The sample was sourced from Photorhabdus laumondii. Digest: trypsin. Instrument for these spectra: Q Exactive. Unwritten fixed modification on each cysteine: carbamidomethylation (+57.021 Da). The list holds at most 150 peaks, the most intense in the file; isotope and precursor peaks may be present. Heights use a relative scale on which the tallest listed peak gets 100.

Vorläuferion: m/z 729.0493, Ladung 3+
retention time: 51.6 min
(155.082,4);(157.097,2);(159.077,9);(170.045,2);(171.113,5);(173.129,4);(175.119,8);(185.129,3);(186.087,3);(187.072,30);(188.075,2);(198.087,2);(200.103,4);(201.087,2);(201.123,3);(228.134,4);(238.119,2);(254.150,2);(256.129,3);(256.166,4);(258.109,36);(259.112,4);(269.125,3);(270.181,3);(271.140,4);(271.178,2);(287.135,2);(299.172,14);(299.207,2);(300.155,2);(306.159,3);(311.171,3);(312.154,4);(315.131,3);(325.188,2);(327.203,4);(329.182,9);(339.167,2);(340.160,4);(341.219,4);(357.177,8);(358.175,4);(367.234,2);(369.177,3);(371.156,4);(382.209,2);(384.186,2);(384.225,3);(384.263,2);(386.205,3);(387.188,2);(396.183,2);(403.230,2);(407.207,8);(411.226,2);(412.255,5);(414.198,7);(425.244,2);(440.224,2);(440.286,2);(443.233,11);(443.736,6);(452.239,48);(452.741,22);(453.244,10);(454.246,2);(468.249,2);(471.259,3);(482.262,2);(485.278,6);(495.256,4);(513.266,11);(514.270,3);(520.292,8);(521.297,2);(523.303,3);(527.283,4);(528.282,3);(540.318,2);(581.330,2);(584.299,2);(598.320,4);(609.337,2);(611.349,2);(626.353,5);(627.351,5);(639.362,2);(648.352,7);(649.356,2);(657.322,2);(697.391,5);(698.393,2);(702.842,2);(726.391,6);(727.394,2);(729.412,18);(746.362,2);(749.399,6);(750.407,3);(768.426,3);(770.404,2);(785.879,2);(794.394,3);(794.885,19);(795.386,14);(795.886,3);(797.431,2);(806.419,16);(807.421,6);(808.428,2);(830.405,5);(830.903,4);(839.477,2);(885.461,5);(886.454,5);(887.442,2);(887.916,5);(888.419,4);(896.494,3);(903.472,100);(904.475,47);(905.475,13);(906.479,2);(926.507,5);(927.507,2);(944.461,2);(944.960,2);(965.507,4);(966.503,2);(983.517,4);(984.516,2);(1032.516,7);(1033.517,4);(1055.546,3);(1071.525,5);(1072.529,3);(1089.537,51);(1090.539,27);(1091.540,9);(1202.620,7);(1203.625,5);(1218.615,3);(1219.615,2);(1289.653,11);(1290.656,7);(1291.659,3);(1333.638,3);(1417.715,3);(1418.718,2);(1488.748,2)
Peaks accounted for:
175.12	y1 +R
306.16	y2 +M
407.21	y3 +T
520.29	y4 +L
648.35	y5 +Q
749.40	y6 +T
806.42	y7 +G
903.47	y8 +P
452.24	y8++
1032.52	y9 +E
1089.54	y10 +G
1202.62	y11 +I
1289.65	y12 +S
1417.72	y13 +Q
1488.75	y14 +A
187.07	b2 +GE
258.11	b3 +A
357.18	b4 +V
414.20	b5 +G
513.27	b6 +V
626.35	b7 +I
697.39	b8 +A
768.43	b9 +A
983.52	b11 +QS
885.46	y8-H2O
443.23	y8-H2O++
1071.53	y10-H2O
1055.55	y21-H2O++
339.17	b4-H2O
495.26	b6-H2O
965.51	b11-H2O
159.08	a2
329.18	a4
386.21	a5
485.28	a6
155.08	int. PG
157.10	int. VG
171.11	int. AV
173.13	int. SI-CO
185.13	int. IA
200.10	int. AQ
201.09	int. EA
201.12	int. SI
228.13	int. AVG
238.12	int. PGT-H2O
256.13	int. PGT
256.17	int. VGV
269.13	int. AQS-H2O
270.18	int. GVI
271.14	int. AAQ
287.14	int. AQS
300.16	int. EAV
327.20	int. AVGV
341.22	int. GVIA
358.18	int. AAQS
384.19	int. PGTQ
384.23	int. IAAQ
387.19	int. SIGE
598.32	int. PGTQLT
188.08	b2 isotope
259.11	b3 isotope
443.74	y8-H2O++ isotope
452.74	y8++ isotope
453.24	y8++ 2nd isotope
514.27	b6 isotope
521.30	y4 isotope
649.36	y5 isotope
698.39	b8 isotope
750.41	y6 isotope
807.42	y7 isotope
808.43	y7 2nd isotope
886.45	y8-H2O isotope
904.48	y8 isotope
905.48	y8 2nd isotope
906.48	y8 3rd isotope
966.50	b11-H2O isotope
984.52	b11 isotope
1033.52	y9 isotope
1072.53	y10-H2O isotope
1090.54	y10 isotope
1091.54	y10 2nd isotope
1203.63	y11 isotope
1290.66	y12 isotope
1291.66	y12 2nd isotope
1418.72	y13 isotope
Ranking:
- GEAVGVIAAQSIGEPGTQLTMR (99%)
Modifications: none; Calculated monoisotopic mass: 2184.1209 Da; Mass error: +2.4 ppm; Bond coverage: 20 of 21; Species: Photorhabdus laumondii; Order taken from the database: G1-E2